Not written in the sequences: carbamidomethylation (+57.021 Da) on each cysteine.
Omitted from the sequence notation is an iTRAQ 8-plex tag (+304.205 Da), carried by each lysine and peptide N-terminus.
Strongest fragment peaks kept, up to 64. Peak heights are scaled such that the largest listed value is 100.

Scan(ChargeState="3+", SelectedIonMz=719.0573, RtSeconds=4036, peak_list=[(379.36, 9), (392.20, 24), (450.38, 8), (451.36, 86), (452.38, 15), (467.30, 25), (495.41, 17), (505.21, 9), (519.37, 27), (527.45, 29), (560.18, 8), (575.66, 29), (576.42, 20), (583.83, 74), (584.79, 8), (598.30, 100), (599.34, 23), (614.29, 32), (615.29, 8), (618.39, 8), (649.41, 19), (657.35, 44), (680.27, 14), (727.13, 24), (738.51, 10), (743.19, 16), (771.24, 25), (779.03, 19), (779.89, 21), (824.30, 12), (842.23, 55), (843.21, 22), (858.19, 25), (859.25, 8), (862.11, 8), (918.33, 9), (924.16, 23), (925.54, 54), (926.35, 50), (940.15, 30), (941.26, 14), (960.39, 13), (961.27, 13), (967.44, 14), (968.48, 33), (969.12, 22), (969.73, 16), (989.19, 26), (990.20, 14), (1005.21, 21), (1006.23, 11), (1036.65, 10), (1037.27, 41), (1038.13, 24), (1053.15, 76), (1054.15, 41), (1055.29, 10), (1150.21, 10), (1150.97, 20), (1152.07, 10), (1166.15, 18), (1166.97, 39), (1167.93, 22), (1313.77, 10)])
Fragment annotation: y1+ at 451.36, y1+ iso1 at 452.38, b7++ at 583.83, y2+ at 598.30, y2+ iso1 at 599.34, b8++ at 657.35, b3+ at 680.27, y3+ at 727.13, y9++ at 738.51, b10++ at 779.03, y4-H2O+ at 824.30, y4+ at 842.23, y4+ iso1 at 843.21, b5+ at 940.15, b5+ iso1 at 941.26, y5+ at 989.19, y5+ iso1 at 990.20, b6+ at 1053.15, b6+ iso1 at 1054.15
Match: M(ox)LDP(ox)FLLFDEFK
Confidence: favoured, 65%

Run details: Source organism: Rattus rattus. Proteins digested, iTRAQ 8-plex labelled, pooled, fractionated by liquid chromatography (fractions each run separately), analysed by LC-MS/MS on LTQ Orbitrap Velos. Conditions of this sample: material: INS-1E insulinoma cells; strain: INS-1E. Digestion enzyme: trypsin. Spectra were recorded on LTQ Orbitrap Velos using CID fragmentation. Fragment tolerance: 0.5 m/z.